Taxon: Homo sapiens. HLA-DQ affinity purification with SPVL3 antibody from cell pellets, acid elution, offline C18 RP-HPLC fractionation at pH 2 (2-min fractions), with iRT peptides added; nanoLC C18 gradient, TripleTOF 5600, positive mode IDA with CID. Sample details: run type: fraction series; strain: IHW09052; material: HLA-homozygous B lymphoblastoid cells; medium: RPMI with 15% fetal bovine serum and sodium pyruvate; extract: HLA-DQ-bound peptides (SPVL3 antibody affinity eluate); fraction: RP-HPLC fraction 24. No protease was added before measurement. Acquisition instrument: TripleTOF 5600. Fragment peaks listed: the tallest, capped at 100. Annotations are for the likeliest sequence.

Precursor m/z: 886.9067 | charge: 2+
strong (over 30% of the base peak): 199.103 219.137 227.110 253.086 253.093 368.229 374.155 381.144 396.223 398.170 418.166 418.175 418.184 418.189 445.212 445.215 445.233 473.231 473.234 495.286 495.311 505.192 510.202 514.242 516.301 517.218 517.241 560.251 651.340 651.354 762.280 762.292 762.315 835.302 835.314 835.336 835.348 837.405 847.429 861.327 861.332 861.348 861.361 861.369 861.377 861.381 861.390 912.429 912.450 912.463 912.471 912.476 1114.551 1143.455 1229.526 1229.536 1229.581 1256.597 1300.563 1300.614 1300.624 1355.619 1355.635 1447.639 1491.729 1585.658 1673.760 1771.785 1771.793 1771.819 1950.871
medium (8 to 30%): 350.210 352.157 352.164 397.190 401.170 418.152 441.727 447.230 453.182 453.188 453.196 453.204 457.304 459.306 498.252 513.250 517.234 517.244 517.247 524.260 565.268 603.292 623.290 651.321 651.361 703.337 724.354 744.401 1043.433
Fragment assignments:
418.175	y3
517.241	y4
912.463	y8
514.242	y9^2
1229.536	y11
1300.563	y12
1447.639	y13
1673.760	y15
473.234	b4
861.361	b8
1256.597	b12
1355.635	b13
Top candidate: VPEFADSDPANIVHDF (very strong, 99%)
Modified residues: none
Molecular formula: C80H113N19O27
Mass error: -3.7 ppm
Share of listed intensity explained: 16%
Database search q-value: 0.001
Residues whose order the peaks leave open: P2-E3, D6-S7, P9-I12, H14-F16